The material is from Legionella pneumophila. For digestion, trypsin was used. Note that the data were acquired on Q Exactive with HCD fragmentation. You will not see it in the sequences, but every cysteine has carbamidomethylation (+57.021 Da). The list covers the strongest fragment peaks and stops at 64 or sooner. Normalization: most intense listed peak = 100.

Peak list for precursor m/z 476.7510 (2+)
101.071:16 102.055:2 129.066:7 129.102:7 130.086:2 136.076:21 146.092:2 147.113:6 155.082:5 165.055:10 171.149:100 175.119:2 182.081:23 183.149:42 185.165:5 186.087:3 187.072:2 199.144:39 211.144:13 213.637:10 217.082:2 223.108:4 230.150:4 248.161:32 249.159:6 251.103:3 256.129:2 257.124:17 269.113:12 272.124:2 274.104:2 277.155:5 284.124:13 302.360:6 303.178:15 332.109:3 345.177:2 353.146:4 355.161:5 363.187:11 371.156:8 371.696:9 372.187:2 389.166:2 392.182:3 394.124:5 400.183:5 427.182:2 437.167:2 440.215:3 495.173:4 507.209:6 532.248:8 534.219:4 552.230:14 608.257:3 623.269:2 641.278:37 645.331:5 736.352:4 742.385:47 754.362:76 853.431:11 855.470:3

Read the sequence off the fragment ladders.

Precursor m/z = 476.7510, charge = 2+, neutral mass = 951.487 Da.

y series, reading in from the C-terminus, initial value water plus a proton (19.018):
y1 147.113: +128.095 = K
y2 248.161: +101.048 = T
y3 363.187: +115.026 = D
y5 641.278: +278.091 = a mass that would fit D + Y, or F + M, or M + M(+15.99)
y6 754.362: +113.084 = L/I
y7 853.431: +99.069 = V
From the last y ion to the whole peptide (MH+): 99.06 = V

Putting the steps together: VVL<278.091>DTK. This is not a full sequence. I and L are not distinguished.

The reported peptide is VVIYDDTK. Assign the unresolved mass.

278.091 = YD (calculated 278.090)
Peptide mass: 951.491 Da (calculated).

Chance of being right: 90%
Marked peaks: 147.113 is y1, 248.161 is y2, 363.187 is y3, 641.278 is y5, 754.362 is y6, 853.431 is y7, 199.144 is b2, 129.102 is y1-H2O, 130.086 is y1-NH3, 230.150 is y2-H2O, 345.177 is y3-H2O, 623.269 is y5-H2O, 736.352 is y6-H2O, 171.149 is a2, 217.082 is internal DT, 249.159 is internal IY-CO, 277.155 is internal IY, 332.109 is internal DDT, 392.182 is internal IYD, 394.124 is internal YDD, 495.173 is internal YDDT, 507.209 is internal IYDD, 136.076 is Y immonium